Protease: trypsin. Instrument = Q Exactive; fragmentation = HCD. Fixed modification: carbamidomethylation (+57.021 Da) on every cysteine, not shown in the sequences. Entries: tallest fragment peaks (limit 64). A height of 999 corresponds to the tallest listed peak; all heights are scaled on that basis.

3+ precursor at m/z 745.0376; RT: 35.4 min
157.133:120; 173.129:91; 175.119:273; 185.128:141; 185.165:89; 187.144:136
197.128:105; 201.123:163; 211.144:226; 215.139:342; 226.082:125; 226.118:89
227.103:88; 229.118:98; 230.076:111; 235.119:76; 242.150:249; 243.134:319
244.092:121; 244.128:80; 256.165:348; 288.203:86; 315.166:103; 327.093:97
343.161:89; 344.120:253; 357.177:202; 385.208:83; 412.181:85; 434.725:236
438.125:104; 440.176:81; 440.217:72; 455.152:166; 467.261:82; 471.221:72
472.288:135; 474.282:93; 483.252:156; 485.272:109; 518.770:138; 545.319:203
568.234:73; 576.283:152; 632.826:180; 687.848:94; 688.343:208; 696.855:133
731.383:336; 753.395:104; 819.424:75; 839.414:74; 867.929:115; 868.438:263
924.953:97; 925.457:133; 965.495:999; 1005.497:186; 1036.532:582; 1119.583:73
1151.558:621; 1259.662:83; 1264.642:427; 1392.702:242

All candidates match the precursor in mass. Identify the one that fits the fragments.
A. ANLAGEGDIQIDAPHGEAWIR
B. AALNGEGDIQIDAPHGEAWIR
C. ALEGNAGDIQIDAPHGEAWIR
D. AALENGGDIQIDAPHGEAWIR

The peptide is AALENGGDIQIDAPHGEAWIR (D). Matched ions (b and y): 19 for A, 20 for B, 20 for C and 23 for D.

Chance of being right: 0.99
Matched peaks: y8 (965.495); y10 (1151.558); y9 (1036.532); y11 (1264.642); b3 (256.165); internal-LE-CO (215.139); y6 (731.383); internal-LE (243.134); y1 (175.119); y7 (868.438); internal-NGGD (344.120); internal-IQ (242.150); y12 (1392.702); y7²⁺ (434.725); y12-NH3²⁺ (688.343); y4 (545.319); internal-LEN (357.177); y11²⁺ (632.826); internal-DI-CO (201.123); y8²⁺ (483.252); y10²⁺ (576.283); internal-AL (185.128); y9²⁺ (518.770); y12²⁺ (696.855); y17²⁺+i (925.457); internal-AL-CO (157.133); y16²⁺ (867.929); internal-GGD (230.076); y13²⁺ (753.395); internal-DI (229.118); y17²⁺ (924.953); y12-H2O²⁺ (687.848); y3 (474.282); internal-GGDI (343.161); y2 (288.203); b4 (385.208); internal-PH (235.119); y15²⁺ (839.414)
Probable second peptide in the scan: GADKLWDLVNGSSK (2+), giving b3 (244.092); b5 (485.272); y8 (819.424); y9 (1005.497)